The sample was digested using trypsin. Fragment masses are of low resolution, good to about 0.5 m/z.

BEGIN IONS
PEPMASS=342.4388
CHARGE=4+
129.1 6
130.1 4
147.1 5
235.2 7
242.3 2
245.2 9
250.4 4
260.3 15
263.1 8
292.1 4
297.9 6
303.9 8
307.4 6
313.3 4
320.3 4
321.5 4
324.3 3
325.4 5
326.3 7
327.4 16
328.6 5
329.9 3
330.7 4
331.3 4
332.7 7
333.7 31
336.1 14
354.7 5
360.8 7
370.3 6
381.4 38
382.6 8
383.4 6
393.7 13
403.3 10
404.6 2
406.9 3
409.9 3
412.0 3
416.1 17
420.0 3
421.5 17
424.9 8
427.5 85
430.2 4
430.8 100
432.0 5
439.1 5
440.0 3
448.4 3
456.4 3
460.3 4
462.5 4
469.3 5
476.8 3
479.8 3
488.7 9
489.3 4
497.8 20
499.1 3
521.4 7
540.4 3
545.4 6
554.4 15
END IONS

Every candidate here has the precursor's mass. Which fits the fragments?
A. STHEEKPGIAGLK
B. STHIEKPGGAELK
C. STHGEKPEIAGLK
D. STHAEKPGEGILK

Option D: STHAEKPGEGILK. Matches among the b and y ions: 13 for A, 13 for B, 13 for C and 17 for D.

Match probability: 0.99
Annotation: 430.8 (y4) | 427.5 (y12^3) | 497.8 (b10^2) | 421.5 (y8^2) | 554.4 (b11^2) | 260.3 (y2) | 393.7 (y11^3) | 326.3 (b3) | 147.1 (y1) | 432.0 (y4 iso1)